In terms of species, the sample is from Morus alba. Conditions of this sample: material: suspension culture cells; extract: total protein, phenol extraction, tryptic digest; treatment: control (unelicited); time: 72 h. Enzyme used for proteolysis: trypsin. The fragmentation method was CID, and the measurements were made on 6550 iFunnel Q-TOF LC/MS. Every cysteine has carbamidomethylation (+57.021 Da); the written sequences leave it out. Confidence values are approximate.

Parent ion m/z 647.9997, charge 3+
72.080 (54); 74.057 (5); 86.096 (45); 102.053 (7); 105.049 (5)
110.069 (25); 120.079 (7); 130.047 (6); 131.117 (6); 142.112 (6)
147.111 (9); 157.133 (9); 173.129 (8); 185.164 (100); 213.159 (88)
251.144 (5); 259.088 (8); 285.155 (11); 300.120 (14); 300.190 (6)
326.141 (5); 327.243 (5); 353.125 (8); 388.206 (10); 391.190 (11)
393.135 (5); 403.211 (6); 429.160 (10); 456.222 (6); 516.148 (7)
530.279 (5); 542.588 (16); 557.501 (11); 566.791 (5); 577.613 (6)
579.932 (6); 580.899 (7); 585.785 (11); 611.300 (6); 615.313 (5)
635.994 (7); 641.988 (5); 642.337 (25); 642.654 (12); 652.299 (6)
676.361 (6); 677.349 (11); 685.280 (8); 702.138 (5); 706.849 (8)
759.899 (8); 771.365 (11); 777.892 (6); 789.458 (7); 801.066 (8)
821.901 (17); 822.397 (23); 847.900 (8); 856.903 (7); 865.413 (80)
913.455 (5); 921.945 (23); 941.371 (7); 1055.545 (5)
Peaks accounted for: y3+ +SER (391.190), y6+ +TAI (676.361), y7+ +L (789.458), y9+ +EH (1055.545), y10++ +D (585.785), y11++ +I (642.337), y12++ +E (706.849), y13++ +E (771.365), y14++ +T (821.901), y15++ +S (865.413), y16++ +L (921.945), b2+ +VL (213.159), b3+ +S (300.190), b5+ +TE (530.279), y15-NH3++ (856.903), y16-NH3++ (913.455), a2+ (185.164), parent-H2O+++ (641.988), immonium V (72.080), immonium L/I (86.096), immonium H (110.069), y14++ isotope (822.397)
Sequence: VLSTEEIDEHLTAISER
Confidence: 99%
Molecular formula: C82H136N22O32
Calculated mass: 1940.9691 Da
Error: +4.2 ppm
Matched intensity: 64%
Backbone bonds with an ion: 11 of 16
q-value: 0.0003
Protein match: Proteasome subunit alpha type-6 (L484_008166, W9SHH6)
Neutral mass: 1940.977 Da